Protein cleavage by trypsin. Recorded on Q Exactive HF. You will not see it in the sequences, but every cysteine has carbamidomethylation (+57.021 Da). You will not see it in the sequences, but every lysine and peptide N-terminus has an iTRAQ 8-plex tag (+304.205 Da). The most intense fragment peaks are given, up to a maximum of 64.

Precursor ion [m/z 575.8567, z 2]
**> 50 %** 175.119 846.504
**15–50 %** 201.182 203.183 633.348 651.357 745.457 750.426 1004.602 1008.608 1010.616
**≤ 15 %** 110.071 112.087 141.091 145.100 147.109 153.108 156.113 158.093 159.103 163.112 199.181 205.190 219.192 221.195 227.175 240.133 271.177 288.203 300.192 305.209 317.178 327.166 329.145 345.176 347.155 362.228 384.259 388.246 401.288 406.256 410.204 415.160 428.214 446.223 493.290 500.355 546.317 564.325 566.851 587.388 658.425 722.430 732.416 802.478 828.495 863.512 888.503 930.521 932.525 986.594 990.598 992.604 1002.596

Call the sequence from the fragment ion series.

Since the precursor at m/z 575.8567 has charge 2+, its neutral mass is 1149.699 Da.

In the y series, reading runs from the C-terminus and begins at water plus a proton (19.018):
y1 175.119: +156.101 = R
y2 288.203: +113.084 = L/I
y3 401.288: +113.085 = L/I
y4 500.355: +99.067 = V
y5 587.388: +87.033 = S
y6 658.425: +71.037 = A
y7 745.457: +87.032 = S
Gap between the last y ion and the whole peptide (MH+): 405.25 = T with the terminal +304.21

b series, read from the N-terminus, beginning at a proton (1.007):
b1 406.256: +405.249 = T with the terminal +304.21
b2 493.290: +87.034 = S
b3 564.325: +71.035 = A
b4 651.357: +87.032 = S
b5 750.426: +99.069 = V
b6 863.512: +113.086 = L/I
Delta (MH+ - H2O - last b): 269.18 = a gap that fits L/I + R (order open)

Sequence matched: TSASVILR (theoretical mass 1149.702 Da). The ladders do not distinguish L from I.

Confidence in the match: 99%
Interpreted peaks: Imm-R-NH3 112.087, y1-NH3 158.093, y1 175.119, int. IL-CO 199.181, int. IL 227.175, y2-NH3 271.177, y2 288.203, int. SVI 300.192, int. SASV 345.176, y3-NH3 384.259, y3 401.288, b1 406.256, b2 493.290, y4 500.355, b3-H2O 546.317, b3 564.325, p-H2O++ 566.851, y5 587.388, b4-H2O 633.348, b4 651.357, y6 658.425, a5 722.430, b5-H2O 732.416, y7 745.457, b5 750.426, b6 863.512